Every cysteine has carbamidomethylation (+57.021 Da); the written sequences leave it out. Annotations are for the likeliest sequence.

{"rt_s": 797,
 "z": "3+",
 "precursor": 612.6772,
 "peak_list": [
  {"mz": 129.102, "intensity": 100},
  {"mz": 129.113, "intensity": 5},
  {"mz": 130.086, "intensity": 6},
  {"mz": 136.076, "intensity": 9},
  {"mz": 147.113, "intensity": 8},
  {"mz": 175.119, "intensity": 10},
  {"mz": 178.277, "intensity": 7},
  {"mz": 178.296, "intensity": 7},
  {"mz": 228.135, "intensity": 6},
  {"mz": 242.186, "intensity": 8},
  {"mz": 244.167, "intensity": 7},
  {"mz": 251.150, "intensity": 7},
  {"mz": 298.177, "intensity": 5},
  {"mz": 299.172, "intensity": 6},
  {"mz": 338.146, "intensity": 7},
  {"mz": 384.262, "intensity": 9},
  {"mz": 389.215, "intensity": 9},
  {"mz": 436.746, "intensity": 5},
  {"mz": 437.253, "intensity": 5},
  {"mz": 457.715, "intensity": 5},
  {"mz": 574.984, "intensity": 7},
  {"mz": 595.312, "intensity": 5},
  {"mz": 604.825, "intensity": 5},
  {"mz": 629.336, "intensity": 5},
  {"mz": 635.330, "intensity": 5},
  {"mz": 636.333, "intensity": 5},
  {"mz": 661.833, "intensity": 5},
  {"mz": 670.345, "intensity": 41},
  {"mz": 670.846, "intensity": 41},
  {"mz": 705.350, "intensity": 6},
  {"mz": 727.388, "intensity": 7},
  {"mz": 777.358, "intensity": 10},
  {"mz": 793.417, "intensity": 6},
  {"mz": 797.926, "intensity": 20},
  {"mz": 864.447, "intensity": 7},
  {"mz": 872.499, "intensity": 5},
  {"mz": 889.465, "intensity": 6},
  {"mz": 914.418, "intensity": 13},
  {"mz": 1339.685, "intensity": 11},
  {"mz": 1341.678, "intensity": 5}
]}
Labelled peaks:
y1 +K	147.113
y4 +NGA	389.215
y7 +CLD	777.358
y8 +H	914.418
y8++	457.715
y12	1339.685
y12++	670.345
y15++ +AAI	797.926
y16+++ +K	574.984
b2 +IK	242.186
b4 +AA	384.262
y1-H2O	129.102
y1-NH3	130.086
y12-NH3++	661.833
int(IPS)	298.177
y12++ iso1	670.846
Matches:
* IKAAIPSIKHCLDNGAK, probability 0.90
PTMs: only the fixed ones
Calculated monoisotopic mass: 1835.0087 Da
Error: +0.6 ppm
Backbone bonds with an ion: 8 of 16
Stretches of unproven order: P6-K9, C11-D13, N14-A16

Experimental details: The specimen is from Mus musculus. Recorded for this sample: material: chromatoid body from testis; genotype: control (Smg6 floxed, Ngn3-Cre negative); extract: DDX4 immunoprecipitation (chromatoid body isolation). The proteins underwent trypsin digestion. The mass spectrometer used was LTQ Orbitrap Elite, with HCD as the fragmentation method.